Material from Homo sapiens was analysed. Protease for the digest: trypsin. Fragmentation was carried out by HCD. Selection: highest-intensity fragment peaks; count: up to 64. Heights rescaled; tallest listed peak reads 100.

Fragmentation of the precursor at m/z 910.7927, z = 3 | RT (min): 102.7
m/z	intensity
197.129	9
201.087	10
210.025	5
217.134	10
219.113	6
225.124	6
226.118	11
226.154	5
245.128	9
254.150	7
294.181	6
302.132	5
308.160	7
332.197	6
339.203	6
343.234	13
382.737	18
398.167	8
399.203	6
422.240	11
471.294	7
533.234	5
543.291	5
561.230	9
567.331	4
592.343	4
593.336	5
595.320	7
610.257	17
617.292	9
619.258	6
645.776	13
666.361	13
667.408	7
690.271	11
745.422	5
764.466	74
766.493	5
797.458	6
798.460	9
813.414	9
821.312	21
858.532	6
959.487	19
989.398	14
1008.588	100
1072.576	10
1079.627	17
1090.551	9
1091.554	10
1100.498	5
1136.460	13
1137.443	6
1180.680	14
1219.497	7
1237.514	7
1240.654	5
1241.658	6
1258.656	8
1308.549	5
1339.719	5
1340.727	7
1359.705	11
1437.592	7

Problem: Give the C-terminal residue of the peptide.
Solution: Lysine, K.

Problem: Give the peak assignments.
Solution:
* 343.234 = y3
* 471.294 = y5
* 667.408 = y7
* 764.466 = y8
* 382.737 = y8^2+
* 1008.588 = y10
* 1079.627 = y11
* 1180.680 = y12
* 398.167 = b5
* 561.230 = b6
* 690.271 = b7
* 821.312 = b8
* 989.398 = b10
* 1136.460 = b11
* 1237.514 = b12
* 1308.549 = b13
* 1437.592 = b14
* 1219.497 = b12-H2O
* 533.234 = a6
* 197.129 = internal PV
* 201.087 = internal AE
* 217.134 = internal PF-CO
* 219.113 = internal AF
* 226.118 = internal GPA
* 245.128 = internal PF
* 254.150 = internal PVG
* 294.181 = internal PPV
* 302.132 = internal TAE
* 422.240 = internal PPVGA
* 595.320 = internal PFPPVG
* 617.292 = internal PAFTAE

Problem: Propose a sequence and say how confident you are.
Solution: N(deam)GGPAYEMPAFTAELTAPFPPVGAPVK
Reliability: high, 99%

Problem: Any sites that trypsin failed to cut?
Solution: It has none.

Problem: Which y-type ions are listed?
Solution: y3, y5, y7, y8, y10, y11 and y12.

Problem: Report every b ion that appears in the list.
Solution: b5, b6, b7, b8, b10, b11, b12, b13 and b14.

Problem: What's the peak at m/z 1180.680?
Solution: m/z 1180.680, ion y12, the last 12 residues (TAPFPPVGAPVK), charge 1+.